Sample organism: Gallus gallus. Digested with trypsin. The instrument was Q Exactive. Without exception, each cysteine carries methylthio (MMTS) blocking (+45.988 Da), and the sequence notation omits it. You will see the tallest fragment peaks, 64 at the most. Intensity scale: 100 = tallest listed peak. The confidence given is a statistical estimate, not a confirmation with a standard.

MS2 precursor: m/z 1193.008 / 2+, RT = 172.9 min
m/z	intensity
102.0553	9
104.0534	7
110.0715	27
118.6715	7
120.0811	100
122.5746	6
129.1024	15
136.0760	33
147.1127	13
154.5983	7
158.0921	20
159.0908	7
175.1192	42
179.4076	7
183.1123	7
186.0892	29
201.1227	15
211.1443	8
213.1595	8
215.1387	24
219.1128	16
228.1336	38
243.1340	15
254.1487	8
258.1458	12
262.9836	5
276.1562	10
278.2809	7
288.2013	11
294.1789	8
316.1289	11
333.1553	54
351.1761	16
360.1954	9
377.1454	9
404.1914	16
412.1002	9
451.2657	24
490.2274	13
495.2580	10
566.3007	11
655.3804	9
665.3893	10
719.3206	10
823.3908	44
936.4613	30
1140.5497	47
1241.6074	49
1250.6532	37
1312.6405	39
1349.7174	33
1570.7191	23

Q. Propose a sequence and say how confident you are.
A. {"NAFACFDEEATGFIQEDYLR": "99%"}

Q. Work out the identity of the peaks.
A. [(102.0553, "E immonium"), (120.0811, "F immonium"), (136.0760, "Y immonium"), (158.0921, "a2"), (175.1192, "y1"), (186.0892, "b2"), (219.1128, "internal AF"), (288.2013, "y2"), (316.1289, "b3-NH3"), (333.1553, "b3"), (404.1914, "b4"), (412.1002, "internal CFD"), (451.2657, "y3"), (566.3007, "y4"), (823.3908, "y6"), (936.4613, "y7"), (1140.5497, "y9"), (1241.6074, "y10"), (1312.6405, "y11"), (1570.7191, "y13")]

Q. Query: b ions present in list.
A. b2, b3 and b4.